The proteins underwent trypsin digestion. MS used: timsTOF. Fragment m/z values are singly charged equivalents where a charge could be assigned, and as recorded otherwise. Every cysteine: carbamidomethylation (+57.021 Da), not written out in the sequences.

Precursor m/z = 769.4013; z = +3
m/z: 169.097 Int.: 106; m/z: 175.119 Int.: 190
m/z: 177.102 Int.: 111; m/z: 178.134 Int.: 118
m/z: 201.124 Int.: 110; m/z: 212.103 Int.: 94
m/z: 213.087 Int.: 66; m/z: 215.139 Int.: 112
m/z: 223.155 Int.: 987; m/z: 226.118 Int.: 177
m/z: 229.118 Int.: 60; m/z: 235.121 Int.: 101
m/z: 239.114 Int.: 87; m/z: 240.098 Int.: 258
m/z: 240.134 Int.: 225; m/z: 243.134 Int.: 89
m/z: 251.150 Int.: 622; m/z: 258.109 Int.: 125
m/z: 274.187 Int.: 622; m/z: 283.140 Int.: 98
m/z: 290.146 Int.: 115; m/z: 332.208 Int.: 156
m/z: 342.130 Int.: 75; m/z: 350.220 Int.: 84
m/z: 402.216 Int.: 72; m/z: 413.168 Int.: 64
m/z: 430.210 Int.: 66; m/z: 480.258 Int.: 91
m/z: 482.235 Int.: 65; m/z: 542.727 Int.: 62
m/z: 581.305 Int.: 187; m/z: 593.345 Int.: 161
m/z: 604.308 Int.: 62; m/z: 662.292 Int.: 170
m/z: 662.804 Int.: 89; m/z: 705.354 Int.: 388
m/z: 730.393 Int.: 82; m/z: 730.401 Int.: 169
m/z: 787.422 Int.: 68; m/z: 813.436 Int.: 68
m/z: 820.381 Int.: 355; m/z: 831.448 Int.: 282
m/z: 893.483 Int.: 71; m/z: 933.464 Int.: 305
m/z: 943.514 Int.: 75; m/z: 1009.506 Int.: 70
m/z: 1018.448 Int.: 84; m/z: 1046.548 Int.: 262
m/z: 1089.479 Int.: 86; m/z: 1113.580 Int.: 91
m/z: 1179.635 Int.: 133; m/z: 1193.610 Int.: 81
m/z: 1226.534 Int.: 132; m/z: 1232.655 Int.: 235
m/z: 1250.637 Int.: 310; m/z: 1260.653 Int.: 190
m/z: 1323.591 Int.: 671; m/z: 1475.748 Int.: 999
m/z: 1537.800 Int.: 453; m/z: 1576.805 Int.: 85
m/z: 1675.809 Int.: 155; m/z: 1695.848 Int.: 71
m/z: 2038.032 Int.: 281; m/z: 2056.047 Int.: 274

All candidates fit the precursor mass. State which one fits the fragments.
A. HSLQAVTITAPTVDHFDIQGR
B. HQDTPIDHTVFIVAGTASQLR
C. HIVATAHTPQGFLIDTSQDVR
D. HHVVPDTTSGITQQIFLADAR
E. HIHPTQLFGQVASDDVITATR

HIVATAHTPQGFLIDTSQDVR, listed as C.

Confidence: almost certain, 99%
Explained peaks:
- y1, 175.119
- y2, 274.187
- y5, 604.308
- y6, 705.354
- y7, 820.381
- y8, 933.464
- y9, 1046.548
- y10, 1193.610
- y11, 1250.637
- y13, 1475.748
- y14, 1576.805
- y19, 2056.047
- b2, 251.150
- b3, 350.220
- b6, 593.345
- b7, 730.401
- b8, 831.448
- b11, 1113.580
- b12, 1260.653
- y15-18, 1695.848
- y19-18, 2038.032
- b3-18, 332.208
- b8-18, 813.436
- a2, 223.155
- a12, 1232.655
- internal ID-28, 201.124
- internal PQ, 226.118
- internal ID, 229.118
- internal HT, 239.114
- internal PQG, 283.140
- internal PQGF, 430.210